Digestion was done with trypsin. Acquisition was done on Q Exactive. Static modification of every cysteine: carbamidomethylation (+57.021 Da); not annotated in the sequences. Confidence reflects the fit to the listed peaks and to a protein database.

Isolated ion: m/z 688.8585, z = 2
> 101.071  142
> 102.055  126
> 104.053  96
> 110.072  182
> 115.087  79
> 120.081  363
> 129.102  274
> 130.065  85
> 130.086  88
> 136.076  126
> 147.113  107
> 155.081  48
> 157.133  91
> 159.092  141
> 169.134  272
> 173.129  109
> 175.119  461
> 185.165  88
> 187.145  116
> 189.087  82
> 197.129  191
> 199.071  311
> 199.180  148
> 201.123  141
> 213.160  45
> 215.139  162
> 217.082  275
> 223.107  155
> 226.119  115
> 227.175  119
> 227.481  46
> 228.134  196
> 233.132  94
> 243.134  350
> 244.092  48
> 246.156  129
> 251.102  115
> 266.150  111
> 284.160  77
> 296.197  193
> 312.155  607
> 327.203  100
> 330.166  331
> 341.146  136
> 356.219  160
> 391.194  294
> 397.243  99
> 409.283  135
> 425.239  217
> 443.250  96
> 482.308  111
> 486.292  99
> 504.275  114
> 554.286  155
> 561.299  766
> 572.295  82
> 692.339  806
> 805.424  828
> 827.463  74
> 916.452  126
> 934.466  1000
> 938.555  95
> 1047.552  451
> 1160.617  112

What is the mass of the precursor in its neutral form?
1375.702 Da, which is the difference m/z − 1.00728 multiplied by 2.

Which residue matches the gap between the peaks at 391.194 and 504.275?
With a residue mass of 113.084, leucine or isoleucine (L/I) matches the gap of 113.081.

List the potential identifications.
ESLLELMGISER (confident)

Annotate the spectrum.
a1 102.06
immonium M 104.05
internal SL-CO 173.13
y1 175.12
a2 189.09
b2-H2O 199.07
internal LL-CO 199.18
internal SL 201.12
internal LE-CO 215.14
b2 217.08
internal LL 227.18
internal LE 243.13
b3-H2O 312.16
b3 330.17
internal LLE 356.22
y3 391.19
b4-H2O 425.24
b4 443.25
y4 504.28
b5-H2O 554.29
y5 561.30
b5 572.30
y6 692.34
y7 805.42
y8-H2O 916.45
y8 934.47
y9 1047.55

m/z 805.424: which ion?
The peak at m/z 805.424 comes from y7, that is, the last 7 residues (LMGISER), charge 1+.

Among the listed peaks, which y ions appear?
y1, y3, y4, y5, y6, y7, y8 and y9.